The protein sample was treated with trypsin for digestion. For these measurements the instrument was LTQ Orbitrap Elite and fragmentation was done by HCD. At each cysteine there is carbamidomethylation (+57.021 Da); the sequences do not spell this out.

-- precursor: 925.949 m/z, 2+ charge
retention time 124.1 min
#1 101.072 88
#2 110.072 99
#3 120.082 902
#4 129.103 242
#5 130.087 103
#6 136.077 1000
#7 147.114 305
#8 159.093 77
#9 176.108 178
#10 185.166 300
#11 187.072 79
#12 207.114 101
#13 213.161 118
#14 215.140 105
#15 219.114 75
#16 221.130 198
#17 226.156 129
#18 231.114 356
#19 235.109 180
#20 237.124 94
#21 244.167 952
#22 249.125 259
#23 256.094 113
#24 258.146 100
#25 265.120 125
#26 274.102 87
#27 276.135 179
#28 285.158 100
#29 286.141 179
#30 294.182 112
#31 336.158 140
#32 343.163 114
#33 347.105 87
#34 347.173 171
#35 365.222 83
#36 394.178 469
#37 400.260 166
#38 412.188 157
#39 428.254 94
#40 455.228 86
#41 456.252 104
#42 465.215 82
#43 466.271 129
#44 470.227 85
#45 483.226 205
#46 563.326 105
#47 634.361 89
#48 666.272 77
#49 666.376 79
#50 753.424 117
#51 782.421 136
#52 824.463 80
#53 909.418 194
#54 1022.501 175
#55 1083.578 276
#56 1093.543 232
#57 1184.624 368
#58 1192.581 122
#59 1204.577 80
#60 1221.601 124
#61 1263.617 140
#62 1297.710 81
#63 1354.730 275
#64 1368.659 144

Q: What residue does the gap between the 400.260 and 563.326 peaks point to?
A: The two peaks differ by 163.066; this matches tyrosine (Y), residue mass 163.063.

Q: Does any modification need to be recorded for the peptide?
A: No, none.

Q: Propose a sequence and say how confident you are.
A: FTYAFQAICDAYGVPK
Est. probability: 0.99

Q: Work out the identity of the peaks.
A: 101.072: imm Q; 120.082: imm F; 129.103: y1-18; 130.087: y1-17; 136.077: imm Y; 147.114: y1; 187.072: internal-DA; 207.114: internal-YA-28; 219.114: internal-AF; 221.130: a2; 226.156: y2-18; 231.114: b2-18; 235.109: internal-YA; 237.124: internal-TY-28; 244.167: y2; 249.125: b2; 265.120: internal-TY; 276.135: internal-FQ; 336.158: internal-TYA; 347.105: internal-CDA; 347.173: internal-AFQ; 394.178: b3-18; 400.260: y4; 412.188: b3; 465.215: b4-18; 483.226: b4; 563.326: y5; 634.361: y6; 909.418: y8; 1022.501: y9; 1093.543: y10; 1204.577: y11-17; 1221.601: y11; 1368.659: y12

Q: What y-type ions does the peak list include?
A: y1, y2, y4, y5, y6, y8, y9, y10, y11 and y12.

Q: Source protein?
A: V-type proton ATPase subunit a (VPH1, Q59R99), residues 380 to 395.

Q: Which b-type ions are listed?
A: b2, b3 and b4.

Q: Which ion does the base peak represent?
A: What appears at m/z 136.077 is imm Y, namely the immonium ion of tyrosine.